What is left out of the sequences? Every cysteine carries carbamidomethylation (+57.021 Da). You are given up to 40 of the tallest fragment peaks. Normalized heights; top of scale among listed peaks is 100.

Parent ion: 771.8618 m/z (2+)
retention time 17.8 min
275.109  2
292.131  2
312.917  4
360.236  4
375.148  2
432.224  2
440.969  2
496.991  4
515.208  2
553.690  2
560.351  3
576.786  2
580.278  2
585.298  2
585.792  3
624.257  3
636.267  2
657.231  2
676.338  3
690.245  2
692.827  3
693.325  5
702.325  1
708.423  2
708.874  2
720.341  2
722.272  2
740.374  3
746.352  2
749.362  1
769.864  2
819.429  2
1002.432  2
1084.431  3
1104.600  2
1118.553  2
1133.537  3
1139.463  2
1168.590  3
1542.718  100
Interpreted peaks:
ion	m/z
y3 +GKR	360.236
y5 +TV	560.351
y10	1168.590
y12^2 +DT	692.827
b4	375.148
b10	1084.431
y7-NH3	819.429
b7-NH3	690.245
precursor	1542.718
Call: SADTANM[+15.9949]EFTVGKR [90%]
PTMs: oxidation on M7 | Chemical formula: C63H103N19O24S | Monoisotopic mass: 1541.7144 Da | Explained intensity: 63% | Bond coverage: 5 of 13 | Protein: Aspartokinase (CCNA_00886, A0A0H3C6R1) | Position in protein: 309-322 | Residues the ladder does not order: S1-A2, D3-T4, A5-F9, G12-R14

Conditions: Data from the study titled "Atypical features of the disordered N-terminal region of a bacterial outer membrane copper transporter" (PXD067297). Sample: Caulobacter vibrioides NA1000. Conditions of this sample: strain: NA1000; medium: PYE. Enzyme used for proteolysis: trypsin. The mass spectrometer used for acquisition was timsTOF Pro.